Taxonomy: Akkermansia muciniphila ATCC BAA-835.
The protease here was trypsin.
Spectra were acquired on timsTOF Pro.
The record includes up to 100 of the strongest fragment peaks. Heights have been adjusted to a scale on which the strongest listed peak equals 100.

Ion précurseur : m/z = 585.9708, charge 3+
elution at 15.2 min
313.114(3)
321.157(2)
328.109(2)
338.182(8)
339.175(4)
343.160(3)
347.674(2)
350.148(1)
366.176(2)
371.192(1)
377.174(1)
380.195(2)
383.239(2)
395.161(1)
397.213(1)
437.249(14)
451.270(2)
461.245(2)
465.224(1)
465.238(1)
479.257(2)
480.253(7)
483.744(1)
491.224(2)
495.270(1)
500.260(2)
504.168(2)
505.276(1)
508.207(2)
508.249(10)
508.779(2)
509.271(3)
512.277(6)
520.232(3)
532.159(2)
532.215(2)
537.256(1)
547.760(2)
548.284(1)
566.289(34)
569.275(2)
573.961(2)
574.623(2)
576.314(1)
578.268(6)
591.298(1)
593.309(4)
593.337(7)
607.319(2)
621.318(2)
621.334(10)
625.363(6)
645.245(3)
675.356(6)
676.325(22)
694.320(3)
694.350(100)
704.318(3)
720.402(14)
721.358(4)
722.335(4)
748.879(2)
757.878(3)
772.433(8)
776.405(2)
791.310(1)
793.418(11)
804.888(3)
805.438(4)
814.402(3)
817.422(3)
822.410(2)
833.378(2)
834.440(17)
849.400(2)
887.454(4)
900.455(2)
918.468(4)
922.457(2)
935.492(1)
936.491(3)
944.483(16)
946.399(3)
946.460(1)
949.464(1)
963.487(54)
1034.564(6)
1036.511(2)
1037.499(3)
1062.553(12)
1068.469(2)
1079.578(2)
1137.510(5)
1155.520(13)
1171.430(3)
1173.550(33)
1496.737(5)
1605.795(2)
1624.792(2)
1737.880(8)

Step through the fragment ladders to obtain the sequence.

The precursor ion at m/z 585.9708 carries charge 3+, so its neutral mass is 1754.891 Da.

y ions read from the C-terminal end; the starting point is water plus a proton (19.018):
y2 338.182: +319.164 = a mass that would fit R + Y
y3 437.249: +99.067 = V
y4 566.289: +129.040 = E
y5 694.350: +128.061 = Q
y6 793.418: +99.068 = V
y7 922.457: +129.039 = E
y8 1036.511: +114.054 = N
Delta mass, final y ion to intact peptide (MH+): 719.39 = unidentified residues

b ladder (N-terminus first), start = proton (1.007):
b ion 371.192: +370.185 = unidentified residues
b ion 508.249: +137.057 = H
b ion 621.334: +113.085 = L/I
b ion 720.402: +99.068 = V
b ion 834.440: +114.038 = N
b ion 963.487: +129.047 = E
b ion 1062.553: +99.066 = V

These singly charged ions give only part of the sequence: <gap 370.185>HLVNEVQEV<gap 319.164>. I and L are not distinguished.

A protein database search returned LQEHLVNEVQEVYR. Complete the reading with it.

LQE accounts for the 370.185 gap (calc. 370.185).
YR accounts for the 319.164 gap (calc. 319.164).
The whole peptide comes to 1754.895 Da, against 1754.891 measured.

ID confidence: 0.99
Identified fragments: 694.35: y5, 963.49: b8, 566.29: y4, 834.44: b7, 437.25: y3, 720.40: b6, 1062.55: b9, 793.42: y6, 621.33: b5, 508.25: b4, 338.18: y2, 480.25: a4, 593.34: a5, 1034.56: a9, 1496.74: y12-H2O, 757.88: y12++, 343.16: internal-VNE, 817.42: b7-NH3, 321.16: y2-NH3, 748.88: y12-H2O++, 479.26: internal-EHLV, 491.22: b4-NH3, 922.46: y7, 1036.51: y8, 1624.79: y13-H2O, 347.67: y5++, 548.28: y4-H2O, 935.49: a8, 397.21: y6++, 371.19: b3, 946.46: b8-NH3